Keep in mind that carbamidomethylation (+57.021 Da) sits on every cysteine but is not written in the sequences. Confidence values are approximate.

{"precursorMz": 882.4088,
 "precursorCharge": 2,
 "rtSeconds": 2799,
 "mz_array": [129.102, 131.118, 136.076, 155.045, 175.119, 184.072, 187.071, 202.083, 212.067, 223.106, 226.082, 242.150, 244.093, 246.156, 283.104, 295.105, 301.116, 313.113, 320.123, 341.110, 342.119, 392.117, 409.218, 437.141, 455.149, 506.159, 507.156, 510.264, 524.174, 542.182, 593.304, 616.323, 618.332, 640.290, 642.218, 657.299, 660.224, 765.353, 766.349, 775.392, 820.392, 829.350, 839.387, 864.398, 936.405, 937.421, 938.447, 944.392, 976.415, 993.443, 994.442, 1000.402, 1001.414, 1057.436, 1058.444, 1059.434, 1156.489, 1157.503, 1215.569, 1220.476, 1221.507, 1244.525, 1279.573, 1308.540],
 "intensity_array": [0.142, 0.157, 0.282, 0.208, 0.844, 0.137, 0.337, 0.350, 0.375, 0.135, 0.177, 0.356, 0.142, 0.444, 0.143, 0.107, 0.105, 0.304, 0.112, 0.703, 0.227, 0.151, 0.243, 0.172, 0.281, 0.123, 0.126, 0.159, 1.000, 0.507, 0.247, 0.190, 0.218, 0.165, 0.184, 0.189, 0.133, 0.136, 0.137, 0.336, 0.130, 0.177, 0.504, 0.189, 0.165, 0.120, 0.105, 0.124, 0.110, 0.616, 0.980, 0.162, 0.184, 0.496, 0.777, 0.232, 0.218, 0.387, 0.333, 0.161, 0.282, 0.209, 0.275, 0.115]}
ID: LQENPEDVPHGEM[Oxidation]PR
Assignment confidence: good
Molecular formula: C73H114N22O27S | Monoisotopic mass: 1762.7944 Da | Explained intensity: 15% | Species: Caenorhabditis elegans | Observed mass: 1762.803 Da | Order taken from the database: L1-Q2, E3-N4, P5-D7, P9-P14
Peak labels: y1 at 175.119, y7 at 839.387, b2 at 242.150, y11-CH4SO at 1215.569, y11 at 1279.573, y11^2 at 640.290, y8 at 938.447

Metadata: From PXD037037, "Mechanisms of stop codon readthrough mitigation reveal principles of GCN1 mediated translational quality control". Species listed for the study: Caenorhabditis elegans and Homo sapiens. Enzyme: trypsin. Run on Q Exactive HF, fragmented with HCD.